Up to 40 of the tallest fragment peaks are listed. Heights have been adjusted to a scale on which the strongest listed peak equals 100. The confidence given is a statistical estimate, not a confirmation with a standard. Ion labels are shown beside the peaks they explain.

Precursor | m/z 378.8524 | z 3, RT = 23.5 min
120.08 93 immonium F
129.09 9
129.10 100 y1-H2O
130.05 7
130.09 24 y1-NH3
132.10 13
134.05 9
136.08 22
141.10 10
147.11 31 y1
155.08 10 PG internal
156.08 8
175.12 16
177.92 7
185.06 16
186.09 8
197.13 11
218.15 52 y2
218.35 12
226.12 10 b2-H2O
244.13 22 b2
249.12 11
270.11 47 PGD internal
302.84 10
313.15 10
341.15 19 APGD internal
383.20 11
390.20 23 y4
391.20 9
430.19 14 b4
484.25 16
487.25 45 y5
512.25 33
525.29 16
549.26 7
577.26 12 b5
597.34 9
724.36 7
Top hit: KDEGFAPGDAK
Estimated probability: 99%
PTMs: none; Monoisotopic mass: 1133.5353 Da; Mass error: +0.1 ppm; Share of listed intensity explained: 63%; Precursor neutral mass: 1133.535 Da; Cleavage: one end was not made by the enzyme; Order not fixed by the main ion series: K1-D2, E3-G4, G8-D9

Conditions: The protease here was trypsin. Measurements were performed with Q Exactive HF as the instrument.